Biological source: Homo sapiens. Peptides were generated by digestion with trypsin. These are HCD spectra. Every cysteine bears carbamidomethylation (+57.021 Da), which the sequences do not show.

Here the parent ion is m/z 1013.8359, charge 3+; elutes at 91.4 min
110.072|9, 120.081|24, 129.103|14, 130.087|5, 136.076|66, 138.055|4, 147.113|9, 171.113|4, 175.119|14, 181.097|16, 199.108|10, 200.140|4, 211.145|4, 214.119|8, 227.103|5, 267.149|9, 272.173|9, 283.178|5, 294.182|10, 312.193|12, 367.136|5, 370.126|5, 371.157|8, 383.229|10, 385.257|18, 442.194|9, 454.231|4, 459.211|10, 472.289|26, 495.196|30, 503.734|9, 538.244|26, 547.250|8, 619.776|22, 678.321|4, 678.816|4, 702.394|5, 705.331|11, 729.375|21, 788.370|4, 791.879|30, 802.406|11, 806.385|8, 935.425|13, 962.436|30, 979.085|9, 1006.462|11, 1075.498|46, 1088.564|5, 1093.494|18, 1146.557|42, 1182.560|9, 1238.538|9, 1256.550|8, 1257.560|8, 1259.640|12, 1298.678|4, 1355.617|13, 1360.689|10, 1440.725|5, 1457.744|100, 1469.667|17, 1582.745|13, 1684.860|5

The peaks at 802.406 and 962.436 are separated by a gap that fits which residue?
The two peaks differ by 160.030; this matches cysteine (C) with carbamidomethylation, residue mass 160.031.

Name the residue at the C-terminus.
Arginine (R).

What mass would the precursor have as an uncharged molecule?
Using (m/z − 1.00728) × 3, the mass is 3038.486 Da.

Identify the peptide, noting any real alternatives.
(carb)-ADHQPLTEASYVNLPTIALCNTDSPLR
Estimated confidence: 0.99
Alternative assignments: none

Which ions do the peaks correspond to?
[(1457.744, "y13"), (136.076, "Y immonium"), (1146.557, "y10"), (962.436, "y8"), (791.879, "b14 2+"), (495.196, "b4"), (472.289, "y4"), (538.244, "b10-H2O 2+"), (619.776, "b11-H2O 2+"), (729.375, "y13 2+"), (385.257, "y3"), (1093.494, "b10"), (1469.667, "b13"), (181.097, "internal-PT-H2O"), (175.119, "y1"), (1355.617, "b12"), (1582.745, "b14"), (935.425, "b8"), (312.193, "internal-PLT"), (1259.640, "y11"), (705.331, "b6"), (802.406, "y7"), (1006.462, "b9"), (199.108, "internal-PT"), (1360.689, "y12"), (459.211, "b8-H2O 2+"), (383.229, "internal-PTIA"), (294.182, "internal-PLT-H2O"), (503.734, "b9 2+"), (110.072, "H immonium"), (1238.538, "b11-H2O"), (547.250, "b10 2+"), (1257.560, "b11 iso1"), (214.119, "internal-VN"), (1256.550, "b11"), (806.385, "b7"), (1440.725, "y13-NH3"), (1684.860, "y15"), (367.136, "b3"), (678.321, "b12 2+"), (788.370, "b7-H2O"), (211.145, "internal-PL"), (171.113, "internal-PT-CO")]

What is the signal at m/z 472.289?
Ion y4 is the peak at m/z 472.289: the last 4 residues (SPLR), charge 1+.